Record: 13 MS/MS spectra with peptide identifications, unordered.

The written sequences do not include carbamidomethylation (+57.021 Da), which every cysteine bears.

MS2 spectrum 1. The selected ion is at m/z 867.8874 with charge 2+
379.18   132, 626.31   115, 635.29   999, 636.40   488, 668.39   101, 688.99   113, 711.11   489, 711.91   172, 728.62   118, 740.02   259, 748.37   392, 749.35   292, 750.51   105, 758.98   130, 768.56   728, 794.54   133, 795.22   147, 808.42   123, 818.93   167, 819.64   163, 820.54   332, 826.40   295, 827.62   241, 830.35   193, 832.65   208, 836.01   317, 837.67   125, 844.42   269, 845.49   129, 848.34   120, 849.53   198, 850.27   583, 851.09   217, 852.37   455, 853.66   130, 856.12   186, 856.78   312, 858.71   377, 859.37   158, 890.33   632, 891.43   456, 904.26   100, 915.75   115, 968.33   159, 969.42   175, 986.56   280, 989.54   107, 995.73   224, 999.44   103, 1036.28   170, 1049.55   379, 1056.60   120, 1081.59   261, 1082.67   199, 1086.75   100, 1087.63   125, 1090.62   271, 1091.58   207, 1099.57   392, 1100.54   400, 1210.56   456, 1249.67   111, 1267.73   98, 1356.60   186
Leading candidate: AQGGPGGPGGFGGPM(ox)DFGR, very high
Mods: oxidation on M15 | Molecular formula: C74H107N23O24S | Theoretical neutral mass: 1733.7580 Da | Precursor mass error: +1.3 ppm | Explained intensity: 20%
Peak identities: 379.18 y3, 740.02 y16²⁺, 768.56 y17²⁺, 795.22 y7, 832.65 y18²⁺, 852.37 y8, 858.71 precursor-H2O²⁺, 999.44 y9, 1056.60 y10, 1210.56 y12, 1267.73 y13, 1356.60 b16

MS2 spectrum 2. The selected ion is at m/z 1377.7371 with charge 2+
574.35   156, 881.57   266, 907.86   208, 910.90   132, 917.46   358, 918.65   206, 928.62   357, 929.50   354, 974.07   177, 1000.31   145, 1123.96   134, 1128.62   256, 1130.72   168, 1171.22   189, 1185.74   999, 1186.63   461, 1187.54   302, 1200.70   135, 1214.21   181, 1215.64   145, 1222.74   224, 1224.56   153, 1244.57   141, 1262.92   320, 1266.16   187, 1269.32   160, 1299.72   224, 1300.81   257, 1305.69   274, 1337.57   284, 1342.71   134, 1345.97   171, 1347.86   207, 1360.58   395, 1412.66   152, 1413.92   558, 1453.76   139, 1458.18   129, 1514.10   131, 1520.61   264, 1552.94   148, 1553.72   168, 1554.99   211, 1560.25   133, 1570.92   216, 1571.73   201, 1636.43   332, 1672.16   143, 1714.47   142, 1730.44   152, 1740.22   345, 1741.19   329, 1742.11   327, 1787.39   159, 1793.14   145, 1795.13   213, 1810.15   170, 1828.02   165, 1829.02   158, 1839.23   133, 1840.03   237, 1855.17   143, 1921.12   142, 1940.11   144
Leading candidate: QIEGYVPEVEVVNIGTVLQVGDGIAR, high
Mods: none | Molecular formula: C122H200N32O40 | Theoretical neutral mass: 2753.4600 Da | Precursor mass error: -0.1 ppm | Explained intensity: 26%
Peak identities: 574.35 b5-NH3, 928.62 y9, 1128.62 y11, 1185.74 y12, 1186.63 y12 M+1, 1215.64 a11, 1342.71 b12, 1412.66 y14, 1552.94 b14-NH3, 1740.22 y17, 1741.19 y17 M+1, 1839.23 y18, 1940.11 b18

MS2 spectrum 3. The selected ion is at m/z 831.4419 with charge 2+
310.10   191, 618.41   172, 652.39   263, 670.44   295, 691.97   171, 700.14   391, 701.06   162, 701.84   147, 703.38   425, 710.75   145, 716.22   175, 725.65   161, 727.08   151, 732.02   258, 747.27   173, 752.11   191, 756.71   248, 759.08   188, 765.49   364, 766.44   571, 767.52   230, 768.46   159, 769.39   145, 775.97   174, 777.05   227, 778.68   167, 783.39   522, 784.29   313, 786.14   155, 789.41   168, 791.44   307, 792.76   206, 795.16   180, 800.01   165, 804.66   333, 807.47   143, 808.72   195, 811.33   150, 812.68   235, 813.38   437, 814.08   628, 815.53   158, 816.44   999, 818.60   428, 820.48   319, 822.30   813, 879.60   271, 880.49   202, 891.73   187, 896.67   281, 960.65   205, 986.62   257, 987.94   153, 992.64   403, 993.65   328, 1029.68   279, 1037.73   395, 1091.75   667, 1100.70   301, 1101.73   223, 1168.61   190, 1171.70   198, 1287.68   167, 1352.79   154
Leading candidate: FDIDANGILSVAAIDK, high
Mods: none | Molecular formula: C74H120N18O25 | Theoretical neutral mass: 1660.8672 Da | Precursor mass error: +1.2 ppm | Explained intensity: 20%
Peak identities: 703.38 y7, 716.22 b7-NH3, 816.44 y8, 822.30 precursor-H2O²⁺, 986.62 y10, 1100.70 y11, 1101.73 y11 M+1, 1171.70 y12, 1287.68 b13

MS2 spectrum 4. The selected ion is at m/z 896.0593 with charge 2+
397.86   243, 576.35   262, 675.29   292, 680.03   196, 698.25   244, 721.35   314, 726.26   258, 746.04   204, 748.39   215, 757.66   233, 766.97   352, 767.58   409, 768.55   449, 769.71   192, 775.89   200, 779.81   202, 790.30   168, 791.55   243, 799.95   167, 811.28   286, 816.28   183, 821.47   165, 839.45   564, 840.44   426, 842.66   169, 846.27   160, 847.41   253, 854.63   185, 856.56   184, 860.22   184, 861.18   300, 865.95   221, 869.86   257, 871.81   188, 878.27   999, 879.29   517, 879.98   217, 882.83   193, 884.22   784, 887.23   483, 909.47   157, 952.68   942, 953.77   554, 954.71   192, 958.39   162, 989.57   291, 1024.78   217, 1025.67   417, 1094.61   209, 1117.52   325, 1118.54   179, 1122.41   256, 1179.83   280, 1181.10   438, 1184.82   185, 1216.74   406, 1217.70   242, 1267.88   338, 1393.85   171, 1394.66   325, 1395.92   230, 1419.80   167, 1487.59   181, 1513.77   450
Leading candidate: VALLGASGGIGQPLALLLK, high
Mods: none | Molecular formula: C83H147N21O22 | Theoretical neutral mass: 1790.1030 Da | Precursor mass error: +0.6 ppm | Explained intensity: 27%
Peak identities: 698.25 y15²⁺, 726.26 b9, 767.58 y7, 811.28 y17²⁺, 821.47 b10-H2O, 839.45 b10, 887.23 precursor-H2O²⁺, 952.68 y9, 953.77 y9 M+1, 1024.78 b12, 1179.83 y12, 1216.74 b14-H2O, 1394.66 y15

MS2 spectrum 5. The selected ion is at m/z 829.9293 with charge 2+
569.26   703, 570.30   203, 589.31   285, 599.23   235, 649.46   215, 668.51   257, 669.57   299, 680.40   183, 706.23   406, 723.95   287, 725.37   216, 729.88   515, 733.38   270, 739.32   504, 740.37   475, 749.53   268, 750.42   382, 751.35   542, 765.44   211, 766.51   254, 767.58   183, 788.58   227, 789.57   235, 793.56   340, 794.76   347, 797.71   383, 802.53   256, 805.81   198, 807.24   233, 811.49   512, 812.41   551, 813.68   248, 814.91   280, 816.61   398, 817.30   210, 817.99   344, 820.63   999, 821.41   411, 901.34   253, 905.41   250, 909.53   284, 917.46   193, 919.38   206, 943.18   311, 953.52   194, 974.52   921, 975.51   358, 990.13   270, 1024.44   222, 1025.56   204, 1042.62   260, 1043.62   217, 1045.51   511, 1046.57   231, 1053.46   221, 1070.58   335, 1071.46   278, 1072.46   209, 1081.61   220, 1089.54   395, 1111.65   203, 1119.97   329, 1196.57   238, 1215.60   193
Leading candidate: SLDQGLAGDNVGLLMR, high
Mods: none | Molecular formula: C69H119N21O24S | Theoretical neutral mass: 1657.8458 Da | Precursor mass error: -1.0 ppm | Explained intensity: 23%
Peak identities: 589.31 y5, 725.37 b8-NH3, 729.88 y14²⁺, 802.53 y7, 917.46 y8, 953.52 b10-H2O, 974.52 y9, 975.51 y9 M+1, 1045.51 y10, 1046.57 y10 M+1, 1053.46 b11-NH3, 1070.58 b11, 1071.46 b11 M+1, 1215.60 y12

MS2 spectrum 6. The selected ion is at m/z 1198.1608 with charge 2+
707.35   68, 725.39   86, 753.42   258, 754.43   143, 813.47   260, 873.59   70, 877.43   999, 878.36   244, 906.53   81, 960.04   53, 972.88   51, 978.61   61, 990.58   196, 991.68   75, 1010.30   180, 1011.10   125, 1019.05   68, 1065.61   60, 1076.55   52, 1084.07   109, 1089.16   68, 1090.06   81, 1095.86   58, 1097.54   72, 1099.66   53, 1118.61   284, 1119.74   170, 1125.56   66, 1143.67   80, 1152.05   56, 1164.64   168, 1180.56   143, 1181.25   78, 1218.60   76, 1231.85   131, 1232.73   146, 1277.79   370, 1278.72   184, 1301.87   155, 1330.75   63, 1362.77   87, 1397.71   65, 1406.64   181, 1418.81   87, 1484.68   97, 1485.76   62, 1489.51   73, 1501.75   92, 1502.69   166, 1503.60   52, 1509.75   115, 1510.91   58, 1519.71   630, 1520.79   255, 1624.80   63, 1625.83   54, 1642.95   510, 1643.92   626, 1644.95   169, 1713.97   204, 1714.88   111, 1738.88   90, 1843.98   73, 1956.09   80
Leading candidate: KPVDIEAPQSVLPDTVFEAIVK, high
Mods: none | Molecular formula: C110H179N25O34 | Theoretical neutral mass: 2394.3046 Da | Precursor mass error: +1.0 ppm | Explained intensity: 38%
Peak identities: 725.39 a7, 753.42 b7, 754.43 b7 M+1, 906.53 y8, 1019.05 b19²⁺, 1065.61 b10, 1118.61 y10, 1119.74 y10 M+1, 1164.64 b11, 1231.85 y11, 1277.79 b12, 1278.72 b12 M+1, 1330.75 y12, 1624.80 y15-H2O, 1642.95 y15, 1643.92 y15 M+1, 1713.97 y16, 1714.88 y16 M+1, 1956.09 y18

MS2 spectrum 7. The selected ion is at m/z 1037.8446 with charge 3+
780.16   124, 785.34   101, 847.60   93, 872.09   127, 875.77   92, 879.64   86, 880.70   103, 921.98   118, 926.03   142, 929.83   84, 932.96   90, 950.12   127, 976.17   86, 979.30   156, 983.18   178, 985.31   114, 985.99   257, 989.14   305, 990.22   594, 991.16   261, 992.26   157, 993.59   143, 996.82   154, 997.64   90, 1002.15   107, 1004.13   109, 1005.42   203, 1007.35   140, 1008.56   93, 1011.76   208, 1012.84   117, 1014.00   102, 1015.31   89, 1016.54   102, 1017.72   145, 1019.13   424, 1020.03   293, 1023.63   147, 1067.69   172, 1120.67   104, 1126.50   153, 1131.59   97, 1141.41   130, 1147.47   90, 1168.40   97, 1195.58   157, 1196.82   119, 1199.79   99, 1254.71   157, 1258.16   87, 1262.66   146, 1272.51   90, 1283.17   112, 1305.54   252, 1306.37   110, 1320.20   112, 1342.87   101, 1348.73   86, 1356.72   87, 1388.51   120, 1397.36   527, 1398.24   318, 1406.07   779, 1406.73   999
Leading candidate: GPIENLSDHLADPTVNNAWAYATNFVPGK, high
Mods: none | Molecular formula: C140H207N37O44 | Theoretical neutral mass: 3110.5098 Da | Precursor mass error: +0.7 ppm | Explained intensity: 20%
Peak identities: 983.18 y18²⁺, 996.82 y9, 997.64 y9 M+1, 1067.69 y10, 1262.66 b12, 1283.17 b24²⁺, 1356.72 b25²⁺, 1397.36 b26-H2O²⁺, 1406.07 b26²⁺

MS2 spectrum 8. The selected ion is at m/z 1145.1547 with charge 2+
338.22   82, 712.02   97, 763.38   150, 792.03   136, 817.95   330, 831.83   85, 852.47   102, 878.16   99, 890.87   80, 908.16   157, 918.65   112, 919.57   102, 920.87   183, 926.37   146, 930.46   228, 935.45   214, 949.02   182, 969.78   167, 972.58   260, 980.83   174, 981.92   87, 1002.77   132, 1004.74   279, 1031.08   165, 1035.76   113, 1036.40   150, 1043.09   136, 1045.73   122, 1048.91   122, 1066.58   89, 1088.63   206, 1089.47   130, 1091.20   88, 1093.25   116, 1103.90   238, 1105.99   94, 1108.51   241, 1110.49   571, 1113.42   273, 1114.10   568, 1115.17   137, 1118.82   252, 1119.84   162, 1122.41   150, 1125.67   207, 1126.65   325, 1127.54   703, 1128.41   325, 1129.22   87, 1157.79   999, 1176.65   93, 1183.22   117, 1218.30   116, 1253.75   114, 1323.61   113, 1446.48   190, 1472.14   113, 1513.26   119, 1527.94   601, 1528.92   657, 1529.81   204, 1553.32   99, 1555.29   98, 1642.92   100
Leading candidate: LPLDPLIPVIM(ox)VGPGTGLAPFR, high
Mods: oxidation on M11 | Molecular formula: C108H177N25O27S | Theoretical neutral mass: 2288.2966 Da | Precursor mass error: -0.8 ppm | Explained intensity: 16%
Peak identities: 926.37 y18²⁺, 972.58 y10, 1088.63 y21²⁺, 1527.94 y15, 1528.92 b15, 1529.81 b15 M+1

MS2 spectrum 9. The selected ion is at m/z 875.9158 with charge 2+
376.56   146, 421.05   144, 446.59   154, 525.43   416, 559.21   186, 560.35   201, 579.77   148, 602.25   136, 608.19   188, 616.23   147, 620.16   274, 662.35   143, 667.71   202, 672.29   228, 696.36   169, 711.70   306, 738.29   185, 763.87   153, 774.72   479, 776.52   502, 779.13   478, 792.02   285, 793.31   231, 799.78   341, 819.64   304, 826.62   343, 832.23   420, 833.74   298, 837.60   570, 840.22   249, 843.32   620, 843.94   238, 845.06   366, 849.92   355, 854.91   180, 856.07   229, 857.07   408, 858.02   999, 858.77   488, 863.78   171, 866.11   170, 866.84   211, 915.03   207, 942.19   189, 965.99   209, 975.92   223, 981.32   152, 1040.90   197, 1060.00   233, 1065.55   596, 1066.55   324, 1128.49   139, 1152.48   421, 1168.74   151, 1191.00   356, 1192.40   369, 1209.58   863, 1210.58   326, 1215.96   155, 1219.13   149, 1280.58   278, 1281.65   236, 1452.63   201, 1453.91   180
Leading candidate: QAVTAAGSGCM(ox)AALAAER, high
Mods: oxidation on M11 | Molecular formula: C69H119N23O26S2 | Theoretical neutral mass: 1749.8138 Da | Precursor mass error: +1.9 ppm | Explained intensity: 24%
Peak identities: 559.21 y5, 776.52 y16²⁺, 866.84 precursor-H2O²⁺, 1065.55 y10, 1066.55 y10 M+1, 1152.48 y11, 1192.40 b13, 1209.58 y12, 1210.58 y12 M+1, 1280.58 y13, 1281.65 y13 M+1, 1452.63 y15

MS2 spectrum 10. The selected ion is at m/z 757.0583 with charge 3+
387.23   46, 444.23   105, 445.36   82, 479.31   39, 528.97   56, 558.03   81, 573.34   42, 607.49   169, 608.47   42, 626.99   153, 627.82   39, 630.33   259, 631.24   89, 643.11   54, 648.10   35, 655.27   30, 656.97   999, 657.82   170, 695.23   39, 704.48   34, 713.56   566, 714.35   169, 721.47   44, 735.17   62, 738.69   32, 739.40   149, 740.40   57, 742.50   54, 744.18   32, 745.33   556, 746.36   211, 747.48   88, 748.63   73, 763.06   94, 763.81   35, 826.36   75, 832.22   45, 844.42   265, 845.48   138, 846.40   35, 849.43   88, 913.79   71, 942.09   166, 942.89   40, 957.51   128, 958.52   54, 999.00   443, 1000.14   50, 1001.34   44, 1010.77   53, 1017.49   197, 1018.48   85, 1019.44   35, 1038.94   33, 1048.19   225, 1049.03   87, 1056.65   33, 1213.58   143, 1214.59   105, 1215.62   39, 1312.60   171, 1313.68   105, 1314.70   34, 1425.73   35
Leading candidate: M(ox)PTFFETFPVVLVDGEGIVR, high
Mods: oxidation on M1 | Molecular formula: C106H161N23O30S | Theoretical neutral mass: 2268.1500 Da | Precursor mass error: +1.3 ppm | Explained intensity: 68%
Peak identities: 387.23 y3, 444.23 y4, 479.31 y9²⁺, 528.97 y10²⁺, 573.34 y5, 607.49 b10²⁺, 626.99 y12²⁺, 630.33 y6, 631.24 y6 M+1, 656.97 b11²⁺, 704.48 b12-H2O²⁺, 713.56 b12²⁺, 745.33 y7, 746.36 y7 M+1, 763.06 b13²⁺, 826.36 y8-H2O, 844.42 y8, 845.48 y8 M+1, 942.09 b17²⁺, 957.51 y9, 958.52 y9 M+1, 1017.49 b8, 1018.48 b8 M+1, 1048.19 b19²⁺, 1056.65 y10, 1213.58 b10, 1214.59 b10 M+1, 1312.60 b11, 1313.68 b11 M+1, 1425.73 b12

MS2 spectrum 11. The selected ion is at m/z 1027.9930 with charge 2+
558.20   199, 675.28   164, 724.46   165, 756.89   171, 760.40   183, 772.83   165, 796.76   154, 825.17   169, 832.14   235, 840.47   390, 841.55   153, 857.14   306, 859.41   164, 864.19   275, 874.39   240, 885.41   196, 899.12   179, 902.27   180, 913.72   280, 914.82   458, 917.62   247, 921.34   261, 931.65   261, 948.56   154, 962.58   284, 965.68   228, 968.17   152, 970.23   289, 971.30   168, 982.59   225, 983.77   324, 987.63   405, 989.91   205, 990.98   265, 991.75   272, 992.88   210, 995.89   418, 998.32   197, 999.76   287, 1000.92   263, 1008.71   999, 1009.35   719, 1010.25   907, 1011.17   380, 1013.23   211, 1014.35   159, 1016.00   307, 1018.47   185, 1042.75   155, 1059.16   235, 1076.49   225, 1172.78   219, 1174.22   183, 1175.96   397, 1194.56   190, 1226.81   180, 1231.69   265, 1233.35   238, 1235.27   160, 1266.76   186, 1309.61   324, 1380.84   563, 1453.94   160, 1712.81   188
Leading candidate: VFEVSLADLQNDEDHAPR, high
Mods: none | Molecular formula: C88H135N25O32 | Theoretical neutral mass: 2053.9705 Da | Precursor mass error: +0.5 ppm | Explained intensity: 13%
Peak identities: 675.28 b6, 724.46 y6, 840.47 y15²⁺, 857.14 b15²⁺, 1194.56 y10, 1309.61 y11, 1380.84 y12, 1712.81 b15

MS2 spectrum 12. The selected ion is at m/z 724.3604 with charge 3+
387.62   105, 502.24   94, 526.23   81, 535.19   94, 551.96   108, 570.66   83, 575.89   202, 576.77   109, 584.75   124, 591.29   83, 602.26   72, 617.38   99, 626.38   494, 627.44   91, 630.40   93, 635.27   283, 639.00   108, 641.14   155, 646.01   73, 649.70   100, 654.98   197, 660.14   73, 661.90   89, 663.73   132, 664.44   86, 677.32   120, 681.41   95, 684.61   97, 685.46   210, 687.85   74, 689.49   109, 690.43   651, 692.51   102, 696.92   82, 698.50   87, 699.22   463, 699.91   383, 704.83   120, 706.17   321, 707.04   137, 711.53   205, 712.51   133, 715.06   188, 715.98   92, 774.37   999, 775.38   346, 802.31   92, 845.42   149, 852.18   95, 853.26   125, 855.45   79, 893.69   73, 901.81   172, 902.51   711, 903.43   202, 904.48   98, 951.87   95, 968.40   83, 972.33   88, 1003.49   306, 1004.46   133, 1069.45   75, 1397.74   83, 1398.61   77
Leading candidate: VEWTEHSVTVTGAPIDASSGK, high
Mods: none | Molecular formula: C94H147N25O34 | Theoretical neutral mass: 2170.0542 Da | Precursor mass error: +2.4 ppm | Explained intensity: 58%
Peak identities: 502.24 y11²⁺, 535.19 b9²⁺, 551.96 y12²⁺, 575.89 b10-H2O²⁺, 584.75 b10²⁺, 602.26 y13²⁺, 626.38 b11-H2O²⁺, 635.27 b11²⁺, 654.98 b12-H2O²⁺, 660.14 y7-NH3, 663.73 b12²⁺, 677.32 y7, 690.43 b13-H2O²⁺, 699.22 b13²⁺, 774.37 y8, 775.38 y8 M+1, 845.42 y9, 902.51 y10, 903.43 y10 M+1, 968.40 b8, 972.33 y19²⁺, 1003.49 y11, 1004.46 y11 M+1, 1069.45 b9, 1397.74 b13, 1398.61 b13 M+1

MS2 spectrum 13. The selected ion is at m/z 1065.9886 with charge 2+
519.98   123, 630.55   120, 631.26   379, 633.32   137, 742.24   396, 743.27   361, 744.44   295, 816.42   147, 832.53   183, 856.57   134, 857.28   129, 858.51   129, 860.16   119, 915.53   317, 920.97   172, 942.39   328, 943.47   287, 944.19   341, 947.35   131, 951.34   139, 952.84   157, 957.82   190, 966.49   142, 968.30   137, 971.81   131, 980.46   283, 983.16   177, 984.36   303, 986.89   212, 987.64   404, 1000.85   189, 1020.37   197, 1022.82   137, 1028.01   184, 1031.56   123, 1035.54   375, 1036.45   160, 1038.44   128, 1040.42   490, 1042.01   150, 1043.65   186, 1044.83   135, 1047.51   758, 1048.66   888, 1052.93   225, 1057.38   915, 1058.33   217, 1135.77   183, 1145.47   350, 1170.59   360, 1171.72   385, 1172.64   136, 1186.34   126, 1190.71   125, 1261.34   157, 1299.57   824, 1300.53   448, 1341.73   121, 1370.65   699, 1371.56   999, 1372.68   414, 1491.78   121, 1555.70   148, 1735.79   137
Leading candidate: QAFDDAIAELDSLSEESYK, high
Mods: none | Molecular formula: C92H139N21O37 | Theoretical neutral mass: 2129.9641 Da | Precursor mass error: -0.7 ppm | Explained intensity: 31%
Peak identities: 631.26 b6-NH3, 742.24 y6, 942.39 y8, 966.49 y17²⁺, 1040.42 y9-NH3, 1170.59 y10, 1299.57 y11, 1300.53 y11 M+1, 1370.65 y12, 1371.56 b13-H2O, 1372.68 b13-H2O M+1

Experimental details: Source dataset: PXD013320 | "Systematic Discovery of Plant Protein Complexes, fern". Sample organism: Ceratopteris richardii. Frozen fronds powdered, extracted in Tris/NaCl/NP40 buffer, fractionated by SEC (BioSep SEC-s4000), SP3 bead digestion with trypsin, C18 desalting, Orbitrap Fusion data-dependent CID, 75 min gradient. Enzyme used for proteolysis: trypsin. Spectra were acquired on Orbitrap Fusion. MS2 resolution: low (0.5 m/z tolerance).